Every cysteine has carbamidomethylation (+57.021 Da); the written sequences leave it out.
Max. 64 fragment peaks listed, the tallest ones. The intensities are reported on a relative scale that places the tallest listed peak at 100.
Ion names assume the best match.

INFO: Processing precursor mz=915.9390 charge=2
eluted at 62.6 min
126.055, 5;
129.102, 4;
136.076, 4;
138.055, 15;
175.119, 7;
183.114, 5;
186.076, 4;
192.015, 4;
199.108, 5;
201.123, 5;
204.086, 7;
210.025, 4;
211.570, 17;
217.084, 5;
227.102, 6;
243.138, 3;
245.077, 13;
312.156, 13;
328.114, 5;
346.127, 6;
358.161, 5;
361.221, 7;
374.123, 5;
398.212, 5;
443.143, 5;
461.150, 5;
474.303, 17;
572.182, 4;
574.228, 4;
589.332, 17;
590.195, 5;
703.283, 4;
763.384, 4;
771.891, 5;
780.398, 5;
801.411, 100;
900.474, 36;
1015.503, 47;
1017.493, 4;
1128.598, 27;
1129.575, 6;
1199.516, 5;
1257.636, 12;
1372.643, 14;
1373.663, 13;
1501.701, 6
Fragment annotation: 175.12 y1 +R; 361.22 y3 +SV; 474.30 y4 +I; 589.33 y5 +D; 801.41 y7 +PD; 900.47 y8 +V; 1015.50 y9 +D; 1128.60 y10 +L; 1257.64 y11 +E; 1372.64 y12 +D; 1501.70 y13 +E; 201.12 b2 +IS; 574.23 b5 +EED; 703.28 b6 +E; 183.11 b2-H2O; 312.16 b3-H2O; 217.08 int. SE; 245.08 int. ED; 328.11 int. PDD; 346.13 int. SEE; 358.16 int. DEL; 461.15 int. SEED
Proposed peptide: ISEEDELDVPDDISVR
Assignment confidence: 90%
Elemental formula: C76H123N19O33 | Theoretical neutral mass: 1829.8531 Da | Mass error: +5.7 ppm | Intensity explained: 71% | From protein: Fibronectin type III domain-containing protein 1 (FNDC1, Q4ZHG4) | Protein's organism: Homo sapiens

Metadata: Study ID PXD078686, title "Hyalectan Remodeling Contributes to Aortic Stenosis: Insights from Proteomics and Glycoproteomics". The sample was prepared from Homo sapiens. Sample conditions: material: aortic valve leaflet; extract: 4 M guanidine hydrochloride extract (core matrisome), deglycosylated. Digested with trypsin. Fragment spectra were generated by HCD and measured on Q Exactive HF.